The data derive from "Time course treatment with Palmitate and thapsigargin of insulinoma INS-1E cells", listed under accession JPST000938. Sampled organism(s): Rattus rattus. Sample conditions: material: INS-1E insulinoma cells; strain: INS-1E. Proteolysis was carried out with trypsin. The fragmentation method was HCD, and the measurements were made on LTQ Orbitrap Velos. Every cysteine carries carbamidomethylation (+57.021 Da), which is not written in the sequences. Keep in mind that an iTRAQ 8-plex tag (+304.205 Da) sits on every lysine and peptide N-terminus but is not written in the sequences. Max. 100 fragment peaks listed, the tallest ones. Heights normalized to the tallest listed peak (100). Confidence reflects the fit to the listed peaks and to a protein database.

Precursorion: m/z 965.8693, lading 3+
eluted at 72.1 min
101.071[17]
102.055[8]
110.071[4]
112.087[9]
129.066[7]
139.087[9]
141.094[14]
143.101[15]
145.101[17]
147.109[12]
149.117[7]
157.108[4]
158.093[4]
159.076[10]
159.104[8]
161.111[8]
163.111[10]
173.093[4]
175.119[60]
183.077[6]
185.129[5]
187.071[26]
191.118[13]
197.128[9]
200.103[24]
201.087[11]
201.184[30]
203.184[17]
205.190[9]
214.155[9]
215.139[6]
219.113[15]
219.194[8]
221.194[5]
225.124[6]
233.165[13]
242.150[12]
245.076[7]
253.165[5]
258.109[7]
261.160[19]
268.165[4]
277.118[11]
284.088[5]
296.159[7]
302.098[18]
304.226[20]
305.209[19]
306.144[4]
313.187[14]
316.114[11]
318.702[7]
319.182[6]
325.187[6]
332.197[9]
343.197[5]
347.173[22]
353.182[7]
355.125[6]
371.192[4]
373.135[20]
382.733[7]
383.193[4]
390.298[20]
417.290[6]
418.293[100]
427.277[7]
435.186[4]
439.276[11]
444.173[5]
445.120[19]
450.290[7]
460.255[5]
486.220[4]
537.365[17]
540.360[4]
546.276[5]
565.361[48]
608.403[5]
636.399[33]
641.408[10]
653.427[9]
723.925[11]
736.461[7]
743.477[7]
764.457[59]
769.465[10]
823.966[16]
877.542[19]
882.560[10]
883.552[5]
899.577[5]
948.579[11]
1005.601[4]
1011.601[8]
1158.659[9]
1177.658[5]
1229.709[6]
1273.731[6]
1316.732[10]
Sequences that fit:
  LFAQLAGEDAEISAFELQTILRR	99%
Formula: C123[13C]7H211N34[15N]O39; Calculated monoisotopic mass: 2894.5809 Da; Precursor mass error: +1.8 ppm; Explained intensity: 57%; Bond coverage: 11 of 22
Fragment annotation:
m/z 101.071: Q immonium
m/z 102.055: E immonium
m/z 112.087: R-NH3 immonium
m/z 157.108: y(1)-H2O
m/z 158.093: y(1)-NH3
m/z 175.119: y(1)
m/z 242.150: int. LAG
m/z 258.109: int. AGE
m/z 284.088: int. GED-H2O
m/z 302.098: int. GED
m/z 305.209: intact tag
m/z 306.144: int. SAF
m/z 313.187: int. AQL
m/z 316.114: int. EDA
m/z 325.187: int. LQT-H2O
m/z 343.197: int. LQT
m/z 347.173: int. FAQ
m/z 353.182: int. ELQ-H2O
m/z 371.192: int. ELQ
m/z 373.135: int. AGED
m/z 390.298: a(1)
m/z 418.293: b(1)
m/z 427.277: y(3)-NH3
m/z 435.186: int. SAFE
m/z 450.290: y(7)^2+
m/z 460.255: int. FAQL
m/z 537.365: a(2)
m/z 540.360: y(4)-NH3
m/z 565.361: b(2)
m/z 608.403: a(3)
m/z 636.399: b(3)
m/z 641.408: y(5)-NH3
m/z 723.925: y(12)^2+
m/z 736.461: a(4)
m/z 764.457: b(4)
m/z 769.465: y(6)-NH3
m/z 823.966: y(14)^2+
m/z 877.542: b(5)
m/z 882.560: y(7)-NH3
m/z 883.552: y(7)-NH3 13C
m/z 899.577: y(7)
m/z 948.579: b(6)
m/z 1005.601: b(7)
m/z 1011.601: y(8)-NH3
m/z 1158.659: y(9)-NH3
m/z 1229.709: y(10)-NH3
m/z 1316.732: y(11)-NH3